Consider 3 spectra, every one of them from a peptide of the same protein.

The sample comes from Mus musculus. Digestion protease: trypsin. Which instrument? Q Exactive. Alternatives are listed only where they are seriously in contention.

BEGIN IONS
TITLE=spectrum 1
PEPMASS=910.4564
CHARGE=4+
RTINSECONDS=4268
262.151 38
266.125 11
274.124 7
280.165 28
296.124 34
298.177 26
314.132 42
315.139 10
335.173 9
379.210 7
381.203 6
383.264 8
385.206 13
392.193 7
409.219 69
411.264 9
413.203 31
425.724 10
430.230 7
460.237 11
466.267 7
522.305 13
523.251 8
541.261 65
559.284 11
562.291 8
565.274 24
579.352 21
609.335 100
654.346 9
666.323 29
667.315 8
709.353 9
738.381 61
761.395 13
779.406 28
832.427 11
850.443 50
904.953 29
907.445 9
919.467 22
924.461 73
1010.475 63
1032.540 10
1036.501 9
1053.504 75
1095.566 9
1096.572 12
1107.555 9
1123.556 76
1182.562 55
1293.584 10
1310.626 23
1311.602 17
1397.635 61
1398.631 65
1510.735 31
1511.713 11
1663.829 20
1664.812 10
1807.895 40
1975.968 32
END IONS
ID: GHALGETLAC(+57.02)LPSEVQPAPSLLSQEEWESLFSR (confidence 99%)
Peak assignments:
- 262.15: y2
- 266.13: b3
- 274.12: internal-C(+57.02)L
- 280.17: internal-LPS-H2O
- 298.18: internal-LPS
- 379.21: b4
- 381.20: b8-H2O²⁺
- 392.19: y3-NH3
- 409.22: y3
- 411.26: internal-PSLL
- 413.20: internal-PSEV
- 425.72: b9²⁺
- 466.27: internal-PAPSL
- 522.31: y4
- 541.26: internal-PSEVQ
- 562.29: b11²⁺
- 565.27: b6
- 579.35: internal-PAPSLL
- 609.34: y5
- 666.32: b7
- 738.38: y6
- 761.40: b8-H2O
- 779.41: b8
- 832.43: b9-H2O
- 850.44: b9
- 907.45: y7-NH3
- 924.46: y7
- 1010.48: b10
- 1053.50: y8
- 1095.57: a11
- 1096.57: a11+i
- 1123.56: b11
- 1293.58: y10-NH3
- 1397.64: y11
- 1398.63: y11+i
- 1510.74: y12
- 1663.83: b16
- 1807.90: y15
- 1975.97: y17

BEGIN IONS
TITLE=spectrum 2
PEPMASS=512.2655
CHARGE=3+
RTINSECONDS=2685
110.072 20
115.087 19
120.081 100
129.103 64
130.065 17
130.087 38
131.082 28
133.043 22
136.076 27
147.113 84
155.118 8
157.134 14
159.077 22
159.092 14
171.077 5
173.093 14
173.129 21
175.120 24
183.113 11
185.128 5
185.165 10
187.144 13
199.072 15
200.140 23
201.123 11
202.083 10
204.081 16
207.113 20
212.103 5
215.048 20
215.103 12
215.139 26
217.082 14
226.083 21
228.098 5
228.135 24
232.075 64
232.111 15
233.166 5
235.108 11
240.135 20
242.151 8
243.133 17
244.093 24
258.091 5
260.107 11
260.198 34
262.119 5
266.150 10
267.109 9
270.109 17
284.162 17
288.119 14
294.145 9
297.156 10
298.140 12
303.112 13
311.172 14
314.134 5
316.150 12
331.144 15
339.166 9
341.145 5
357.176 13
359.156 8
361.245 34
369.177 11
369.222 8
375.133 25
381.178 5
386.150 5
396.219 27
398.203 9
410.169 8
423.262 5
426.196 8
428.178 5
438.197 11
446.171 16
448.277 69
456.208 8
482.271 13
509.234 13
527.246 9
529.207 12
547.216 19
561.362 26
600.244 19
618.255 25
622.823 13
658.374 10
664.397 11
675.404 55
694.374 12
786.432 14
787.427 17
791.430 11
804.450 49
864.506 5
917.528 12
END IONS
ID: AC(+57.02)VDTALENLSTLK (confidence 99%)
Peak assignments:
- 129.10: y1-H2O
- 130.09: y1-NH3
- 133.04: imm. C(cam)
- 147.11: y1
- 204.08: a2
- 232.08: b2
- 260.20: y2
- 270.11: internal-DTA-H2O
- 288.12: internal-DTA
- 298.14: internal-VDT-H2O
- 316.15: internal-VDT
- 331.14: b3
- 339.17: internal-LEN-H2O
- 357.18: internal-LEN
- 361.25: y3
- 375.13: internal-C(+57.02)VD
- 446.17: b4
- 448.28: y4
- 529.21: b5-H2O
- 547.22: b5
- 561.36: y5
- 600.24: b6-H2O
- 618.26: b6
- 658.37: y6-NH3
- 675.40: y6
- 786.43: y7-H2O
- 787.43: y7-NH3
- 804.45: y7
- 917.53: y8

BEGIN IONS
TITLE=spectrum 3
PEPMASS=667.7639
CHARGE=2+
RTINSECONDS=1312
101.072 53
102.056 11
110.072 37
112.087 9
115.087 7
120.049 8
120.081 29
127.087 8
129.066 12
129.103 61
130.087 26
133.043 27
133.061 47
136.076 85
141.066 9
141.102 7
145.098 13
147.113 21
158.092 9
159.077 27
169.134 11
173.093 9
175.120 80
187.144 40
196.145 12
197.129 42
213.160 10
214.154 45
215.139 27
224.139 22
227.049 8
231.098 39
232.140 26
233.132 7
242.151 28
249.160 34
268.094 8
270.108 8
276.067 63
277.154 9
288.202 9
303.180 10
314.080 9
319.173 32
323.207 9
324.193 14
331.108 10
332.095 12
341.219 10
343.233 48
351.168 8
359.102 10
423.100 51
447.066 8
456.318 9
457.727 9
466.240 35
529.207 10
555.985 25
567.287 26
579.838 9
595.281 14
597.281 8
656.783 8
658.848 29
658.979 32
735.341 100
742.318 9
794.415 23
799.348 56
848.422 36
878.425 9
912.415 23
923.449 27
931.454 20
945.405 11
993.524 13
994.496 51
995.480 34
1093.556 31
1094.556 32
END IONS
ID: DC(+57.02)M(+15.99)LGM(+15.99)EFSGR (confidence 99%)
Peak assignments:
- 102.06: imm. E
- 112.09: imm. R-NH3
- 120.08: imm. F
- 133.04: imm. C(cam)
- 158.09: y1-NH3
- 175.12: y1
- 232.14: y2
- 276.07: b2
- 319.17: y3
- 359.10: b3-CH4SO
- 423.10: b3
- 466.24: y4
- 529.21: b5-CH4SO
- 595.28: y5
- 735.34: y7-CH4SO
- 742.32: y6
- 799.35: y7
- 848.42: y8-CH4SO
- 912.42: y8

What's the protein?
Fatty acid synthase (Fasn, P19096).